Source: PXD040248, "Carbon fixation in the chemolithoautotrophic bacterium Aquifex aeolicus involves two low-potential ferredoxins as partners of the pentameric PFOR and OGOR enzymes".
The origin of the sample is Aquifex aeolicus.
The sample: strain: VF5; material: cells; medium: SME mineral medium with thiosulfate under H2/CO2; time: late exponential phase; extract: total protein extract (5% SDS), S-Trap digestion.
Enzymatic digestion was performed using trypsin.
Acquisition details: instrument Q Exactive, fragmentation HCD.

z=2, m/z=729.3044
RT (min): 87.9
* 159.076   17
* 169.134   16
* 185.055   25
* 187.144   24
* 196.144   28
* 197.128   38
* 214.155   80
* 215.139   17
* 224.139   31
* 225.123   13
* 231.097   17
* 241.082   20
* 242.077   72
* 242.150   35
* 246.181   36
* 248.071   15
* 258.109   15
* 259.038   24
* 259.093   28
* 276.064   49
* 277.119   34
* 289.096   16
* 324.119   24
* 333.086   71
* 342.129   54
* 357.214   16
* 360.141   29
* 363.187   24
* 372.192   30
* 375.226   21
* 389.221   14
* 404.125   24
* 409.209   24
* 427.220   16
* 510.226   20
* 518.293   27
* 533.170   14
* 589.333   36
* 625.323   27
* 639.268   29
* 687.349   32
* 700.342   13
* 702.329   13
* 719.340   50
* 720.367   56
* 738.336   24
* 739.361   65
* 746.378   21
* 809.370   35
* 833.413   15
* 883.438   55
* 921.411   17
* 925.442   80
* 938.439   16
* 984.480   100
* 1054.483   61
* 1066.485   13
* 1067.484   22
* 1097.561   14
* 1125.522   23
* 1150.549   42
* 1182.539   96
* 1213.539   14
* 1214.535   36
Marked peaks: y2 at 246.181; a2 at 248.071; int. GAE at 258.109; b2 at 276.064; int. C(+57.02)GA at 289.096; b3 at 333.086; y3-H2O at 357.214; y3 at 375.226; b4 at 404.125; b5 at 533.170; y5 at 625.323; y6 at 739.361; y7 at 925.442; y8 at 1054.483; y9 at 1125.522; y10 at 1182.539
Interpretation: DC(+57.02)GAEWNSYEVK
Probability correct: 99%
Formula: C62H88N16O23S
Calculated monoisotopic mass: 1456.5929 Da
Mass error: +0.9 ppm
Intensity explained: 30%
From protein: Uncharacterized protein aq_1324 (aq_1324, O67344)
Cleavage: one end was not made by the enzyme
Order not fixed by the main ion series: D1-C2, S8-Y9, V11-K12